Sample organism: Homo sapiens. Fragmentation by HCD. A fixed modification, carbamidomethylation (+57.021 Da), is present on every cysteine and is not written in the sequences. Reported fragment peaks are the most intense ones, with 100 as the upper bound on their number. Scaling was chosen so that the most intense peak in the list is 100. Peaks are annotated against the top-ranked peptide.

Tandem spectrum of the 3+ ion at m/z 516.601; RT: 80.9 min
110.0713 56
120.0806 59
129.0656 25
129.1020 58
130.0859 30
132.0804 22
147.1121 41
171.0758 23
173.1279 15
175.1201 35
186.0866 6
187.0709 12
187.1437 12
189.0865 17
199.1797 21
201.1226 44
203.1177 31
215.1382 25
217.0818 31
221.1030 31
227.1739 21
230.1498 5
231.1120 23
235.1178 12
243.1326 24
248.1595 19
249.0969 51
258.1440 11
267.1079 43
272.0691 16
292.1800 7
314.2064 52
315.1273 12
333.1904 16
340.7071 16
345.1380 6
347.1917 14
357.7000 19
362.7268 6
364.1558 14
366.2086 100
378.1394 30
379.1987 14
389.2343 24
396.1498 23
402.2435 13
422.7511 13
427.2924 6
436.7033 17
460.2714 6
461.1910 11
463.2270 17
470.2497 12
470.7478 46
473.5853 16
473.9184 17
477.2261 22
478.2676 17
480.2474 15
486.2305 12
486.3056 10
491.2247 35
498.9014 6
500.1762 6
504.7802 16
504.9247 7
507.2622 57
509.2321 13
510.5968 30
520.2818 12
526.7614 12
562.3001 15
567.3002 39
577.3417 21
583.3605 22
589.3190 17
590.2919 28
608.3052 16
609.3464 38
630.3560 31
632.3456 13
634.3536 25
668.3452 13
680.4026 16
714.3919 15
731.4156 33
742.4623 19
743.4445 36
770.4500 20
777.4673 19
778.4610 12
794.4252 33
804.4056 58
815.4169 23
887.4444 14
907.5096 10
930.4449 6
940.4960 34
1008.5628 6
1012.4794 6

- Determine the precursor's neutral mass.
  Neutral mass = 3 × (m/z − 1.00728) = 1546.781 Da.

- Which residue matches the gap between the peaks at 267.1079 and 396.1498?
  With a residue mass of 129.0426, glutamate (E) matches the gap of 129.0419.

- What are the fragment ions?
  147.11: y1+ +K; 248.16: y2+ +T; 379.20: y3+ +M; 478.27: y4+ +V; 714.39: y6+ +HV; 357.70: y6++; 940.50: y8+ +PE; 470.75: y8++; 520.28: y9++ +V; 473.59: y12+++ +HEL; 267.11: b2+ +EH; 396.15: b3+ +E; 509.23: b4+ +L; 608.31: b5+ +V; 486.23: b8++ +PEH; 129.10: y1-H2O+; 130.09: y1-NH3+; 230.15: y2-H2O+; 632.35: y11-H2O++; 249.10: b2-H2O+; 378.14: b3-H2O+; 491.22: b4-H2O+; 590.29: b5-H2O+; 477.23: b8-H2O++; 526.76: b9-H2O++; 510.60: parent-H2O+++; 463.23: int. VPEH; 562.30: int. PEHVV; 110.07: imm(H); 473.92: y12+++ isotope

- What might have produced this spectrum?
  EHELVPEHVVMTK
Conf.: 0.99